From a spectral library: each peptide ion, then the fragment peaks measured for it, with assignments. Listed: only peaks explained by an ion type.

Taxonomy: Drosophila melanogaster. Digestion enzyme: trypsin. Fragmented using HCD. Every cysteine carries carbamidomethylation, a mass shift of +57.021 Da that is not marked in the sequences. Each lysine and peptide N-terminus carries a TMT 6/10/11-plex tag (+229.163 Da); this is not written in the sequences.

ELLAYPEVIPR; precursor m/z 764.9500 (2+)
(112.087, 11) (R-NH3 immonium)
(136.076, 45) (Y immonium)
(158.093, 13) (y1-NH3)
(175.119, 42) (y1)
(199.108, 12) (internal-PE-CO)
(227.103, 43) (internal-PE)
(230.170, 82) (tag ion)
(255.146, 50) (y2-NH3)
(272.172, 57) (y2)
(326.172, 44) (internal-PEV)
(331.218, 39) (a1)
(359.213, 84) (b1)
(385.256, 11) (y3)
(390.166, 8) (internal-YPE)
(439.256, 13) (internal-PEVI)
(444.303, 20) (a2)
(472.298, 63) (b2)
(484.325, 39) (y4)
(489.235, 7) (internal-YPEV)
(557.387, 11) (a3)
(585.382, 65) (b3)
(628.425, 7) (a4)
(656.420, 100) (b4)
(710.421, 36) (y6)
(791.489, 17) (a5)
(819.483, 97) (b5)
(873.485, 22) (y7)
(944.522, 42) (y8)
(1045.580, 42) (b7)
(1057.606, 37) (y9)
(1144.646, 13) (b8)
(1170.691, 41) (y10)
Probability correct: 99%